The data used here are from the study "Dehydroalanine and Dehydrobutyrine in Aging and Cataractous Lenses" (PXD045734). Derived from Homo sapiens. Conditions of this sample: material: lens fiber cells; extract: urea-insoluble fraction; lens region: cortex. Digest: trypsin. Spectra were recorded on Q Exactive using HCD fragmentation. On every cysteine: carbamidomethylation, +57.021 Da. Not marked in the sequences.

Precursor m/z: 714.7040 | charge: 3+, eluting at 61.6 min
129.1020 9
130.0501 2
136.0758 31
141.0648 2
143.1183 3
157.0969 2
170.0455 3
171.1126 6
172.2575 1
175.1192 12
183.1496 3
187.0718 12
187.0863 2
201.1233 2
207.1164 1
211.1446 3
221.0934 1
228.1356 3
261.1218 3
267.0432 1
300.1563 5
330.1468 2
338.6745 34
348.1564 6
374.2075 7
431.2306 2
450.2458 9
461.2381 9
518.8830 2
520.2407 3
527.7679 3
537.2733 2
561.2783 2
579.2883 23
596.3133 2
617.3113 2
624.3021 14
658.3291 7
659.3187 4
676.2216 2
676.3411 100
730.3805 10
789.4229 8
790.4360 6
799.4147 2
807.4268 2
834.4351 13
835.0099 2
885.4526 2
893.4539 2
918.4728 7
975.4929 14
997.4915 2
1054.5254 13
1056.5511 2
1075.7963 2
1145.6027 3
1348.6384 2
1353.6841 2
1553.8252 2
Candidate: SPYLYPLYGLGELPQ[Deamidated]GFAR - 98%
Chemical formula: C103H148N22O28; Matched intensity: 82%; Backbone bonds with an ion: 13 of 18; Precursor neutral mass: 2141.090 Da
Fragment ions:
imm. Y 136.0758
internal GL-CO 143.1183
a2 157.0969
internal GL 171.1126
y1 175.1192
internal PL-CO 183.1496
internal GE 187.0718
internal PL 211.1446
internal YG 221.0934
internal GLG 228.1356
internal PY 261.1218
internal LGE 300.1563
b3-H2O 330.1468
y6++ 338.6745
b3 348.1564
internal PYL 374.2075
internal PLYG 431.2306
y4 450.2458
b4 461.2381
internal PYLY 537.2733
y5 579.2883
b5 624.3021
y6-NH3 659.3187
y6 676.3411
y7 789.4229
b7 834.4351
y8 918.4728
y9 975.4929
b8 997.4915
b9 1054.5254
y11 1145.6027
b12 1353.6841